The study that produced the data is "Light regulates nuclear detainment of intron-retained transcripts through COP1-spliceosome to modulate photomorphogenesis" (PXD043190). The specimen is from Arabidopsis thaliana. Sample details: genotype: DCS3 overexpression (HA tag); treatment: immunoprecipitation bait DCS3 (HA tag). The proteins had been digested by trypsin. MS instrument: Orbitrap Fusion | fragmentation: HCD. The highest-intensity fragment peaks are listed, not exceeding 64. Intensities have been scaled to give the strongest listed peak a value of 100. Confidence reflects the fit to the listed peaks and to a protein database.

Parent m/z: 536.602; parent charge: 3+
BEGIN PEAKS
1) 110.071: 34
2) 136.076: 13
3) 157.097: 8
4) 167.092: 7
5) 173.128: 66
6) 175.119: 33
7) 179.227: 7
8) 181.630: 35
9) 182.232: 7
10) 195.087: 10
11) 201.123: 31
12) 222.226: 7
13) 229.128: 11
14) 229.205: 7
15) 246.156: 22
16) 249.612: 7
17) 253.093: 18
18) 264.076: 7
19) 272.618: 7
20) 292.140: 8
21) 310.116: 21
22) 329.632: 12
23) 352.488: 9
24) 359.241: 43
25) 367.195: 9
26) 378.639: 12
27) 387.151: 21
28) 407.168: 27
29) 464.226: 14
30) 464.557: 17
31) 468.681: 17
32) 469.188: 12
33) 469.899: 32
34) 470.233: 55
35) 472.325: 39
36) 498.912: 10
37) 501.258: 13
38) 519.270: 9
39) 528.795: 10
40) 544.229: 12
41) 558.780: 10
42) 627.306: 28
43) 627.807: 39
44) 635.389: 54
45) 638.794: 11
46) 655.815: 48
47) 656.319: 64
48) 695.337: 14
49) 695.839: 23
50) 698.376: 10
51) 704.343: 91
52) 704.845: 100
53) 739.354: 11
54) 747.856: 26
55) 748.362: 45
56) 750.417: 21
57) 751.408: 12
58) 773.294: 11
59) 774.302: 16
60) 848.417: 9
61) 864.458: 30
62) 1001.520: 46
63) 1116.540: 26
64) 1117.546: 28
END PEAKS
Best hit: ISPGHDHNDYLLAR 99%
Modifications: none; Calculated monoisotopic mass: 1606.7852 Da; Bonds covered: 13 of 13; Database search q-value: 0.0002; Residues whose order the peaks leave open: none
Fragment matches:
* 704.845 = y12++ M+1
* 704.343 = y12++
* 173.128 = a2
* 656.319 = y11++ M+1
* 635.389 = y5
* 655.815 = y11++
* 1001.520 = y8
* 748.362 = y13++ M+1
* 359.241 = y3
* 472.325 = y4
* 627.807 = y10++ M+1
* 110.071 = imm H
* 175.119 = y1
* 469.899 = y12+++
* 201.123 = b2
* 864.458 = y7
* 1117.546 = y9 M+1
* 627.306 = y10++
* 407.168 = internal PGHD
* 747.856 = y13++
* 1116.540 = y9
* 695.839 = y12-NH3++
* 246.156 = y2
* 750.417 = y6
* 310.116 = internal GHD
* 253.093 = internal HD
* 695.337 = y12-H2O++
* 501.258 = y8++
* 136.076 = imm Y
* 544.229 = internal PGHDH
* 739.354 = y13-NH3++
* 229.128 = y2-NH3
* 558.780 = y9++
* 195.087 = internal GH
* 498.912 = y13+++
* 367.195 = y6-NH3++
* 292.140 = internal PGH
* 167.092 = internal GH-CO